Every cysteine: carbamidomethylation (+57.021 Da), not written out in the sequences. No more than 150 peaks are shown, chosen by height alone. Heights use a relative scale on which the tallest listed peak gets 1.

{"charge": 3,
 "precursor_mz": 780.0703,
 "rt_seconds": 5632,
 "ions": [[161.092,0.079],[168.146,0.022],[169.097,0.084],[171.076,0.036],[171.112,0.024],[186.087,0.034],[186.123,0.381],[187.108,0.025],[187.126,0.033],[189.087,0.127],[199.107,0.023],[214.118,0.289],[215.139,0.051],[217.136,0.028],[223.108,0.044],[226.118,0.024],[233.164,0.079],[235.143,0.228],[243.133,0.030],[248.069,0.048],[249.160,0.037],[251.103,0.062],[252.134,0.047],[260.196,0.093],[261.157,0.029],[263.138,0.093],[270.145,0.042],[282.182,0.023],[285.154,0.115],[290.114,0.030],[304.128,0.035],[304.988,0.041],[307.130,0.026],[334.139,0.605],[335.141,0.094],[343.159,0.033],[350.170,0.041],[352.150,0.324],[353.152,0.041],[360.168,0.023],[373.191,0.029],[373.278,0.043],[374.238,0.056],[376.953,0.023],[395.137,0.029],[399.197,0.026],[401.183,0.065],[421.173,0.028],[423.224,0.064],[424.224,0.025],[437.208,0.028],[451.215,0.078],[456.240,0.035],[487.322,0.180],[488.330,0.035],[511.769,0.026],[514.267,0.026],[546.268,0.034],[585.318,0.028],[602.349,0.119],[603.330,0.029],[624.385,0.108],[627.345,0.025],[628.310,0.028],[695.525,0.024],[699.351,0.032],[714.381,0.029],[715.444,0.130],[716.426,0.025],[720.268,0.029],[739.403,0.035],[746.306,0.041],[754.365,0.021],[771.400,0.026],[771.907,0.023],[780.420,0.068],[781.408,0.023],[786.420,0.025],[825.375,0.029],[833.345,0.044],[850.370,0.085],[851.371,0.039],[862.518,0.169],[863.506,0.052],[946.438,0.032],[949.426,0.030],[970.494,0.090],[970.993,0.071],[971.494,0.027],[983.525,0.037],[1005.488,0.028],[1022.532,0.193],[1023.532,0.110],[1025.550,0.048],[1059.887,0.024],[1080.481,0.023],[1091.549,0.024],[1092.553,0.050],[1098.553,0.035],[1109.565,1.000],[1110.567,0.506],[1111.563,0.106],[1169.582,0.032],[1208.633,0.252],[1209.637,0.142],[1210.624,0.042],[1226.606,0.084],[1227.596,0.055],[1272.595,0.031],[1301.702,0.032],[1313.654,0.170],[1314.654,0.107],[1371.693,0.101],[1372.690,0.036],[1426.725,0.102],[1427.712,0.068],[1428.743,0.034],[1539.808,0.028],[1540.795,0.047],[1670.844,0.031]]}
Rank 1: NVANPTAMLLSGADMLDHINLK - 0.99
Modified residues: none; Formula: C100H168N28O32S2; Error: +3.0 ppm; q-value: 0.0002; Residues the ladder does not order: N1-V2, P5-A7, M15-L16, L21-K22
Matched peaks: 186.123 (a2), 187.126 (a2 isotope), 214.118 (b2), 252.134 (PTA-H2O internal), 260.196 (y2), 270.145 (PTA internal), 285.154 (b3), 374.238 (y3), 399.197 (b4), 401.183 (PTAM internal), 487.322 (y4), 488.330 (y4 isotope), 514.267 (PTAML internal), 624.385 (y5), 739.403 (y6), 970.494 (y18++), 970.993 (y18++ isotope), 971.494 (y18++ 2nd isotope), 983.525 (y8), 1025.550 (b10), 1098.553 (y9), 1169.582 (b12), 1226.606 (y11), 1313.654 (y12), 1314.654 (y12 isotope), 1426.725 (y13), 1539.808 (y14), 1670.844 (y15)

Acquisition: The protease used was trypsin. Spectra were acquired by HCD fragmentation; the instrument was Q Exactive HF-X.